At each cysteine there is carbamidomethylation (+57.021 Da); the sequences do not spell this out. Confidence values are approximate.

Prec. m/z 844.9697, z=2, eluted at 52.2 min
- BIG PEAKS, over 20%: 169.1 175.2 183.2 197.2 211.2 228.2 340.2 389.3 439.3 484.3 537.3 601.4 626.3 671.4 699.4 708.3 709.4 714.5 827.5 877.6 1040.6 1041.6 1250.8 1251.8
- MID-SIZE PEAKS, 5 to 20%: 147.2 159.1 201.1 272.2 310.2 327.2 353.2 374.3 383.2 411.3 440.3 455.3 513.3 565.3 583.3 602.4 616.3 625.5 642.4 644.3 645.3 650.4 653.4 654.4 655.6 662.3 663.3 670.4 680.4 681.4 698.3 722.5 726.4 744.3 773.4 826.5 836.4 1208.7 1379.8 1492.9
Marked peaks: 147.2 -> y1; 389.3 -> y4; 601.4 -> y6; 714.5 -> y7; 877.6 -> y8; 1040.6 -> y9; 1250.8 -> y11; 1379.8 -> y12; 1492.9 -> y13; 197.2 -> b2; 310.2 -> b3; 439.3 -> b4; 169.1 -> a2; 411.3 -> a4; 440.3 -> b4 13C; 602.4 -> y6 13C; 1041.6 -> y9 13C; 1251.8 -> y11 13C
Suggested sequence: VPLEPIYYLPDGGKK
Certainty: 0.99
Alternative assignments: -
Molecular formula: C81H125N17O22
Precursor mass error: +3.8 ppm
Matched intensity: 38%
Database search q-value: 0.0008
From protein: Uncharacterized protein (Tb04.1D20.520, Q57Y08)
Organism: Trypanosoma brucei
Neutral mass: 1687.925 Da
Order not fixed by the main ion series: V1-P2, P5-I6, P10-D11, G12-K14

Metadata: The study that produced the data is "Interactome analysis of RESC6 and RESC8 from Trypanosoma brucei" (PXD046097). The biological material was derived from Trypanosoma brucei. Biotin labelling (100 µM, 20 min), mitochondrial isolation, streptavidin bead pulldown, SDS-aided on-bead precipitation and trypsin digestion; nano-LC on a 65 cm CSH C18 column, Orbitrap Fusion Lumos, DDA with HCD and ion trap MS2. Sample conditions: strain: procyclic form 29-13; material: mitochondrial extract; extract: streptavidin pulldown of biotinylated proteins; genotype: RESC8-TurboID, RESC14 RNAi. Enzymatic digestion was performed using trypsin. Which instrument and fragmentation? Orbitrap Fusion Lumos and HCD. Fragments were measured at unit resolution, so match them within 0.5 m/z.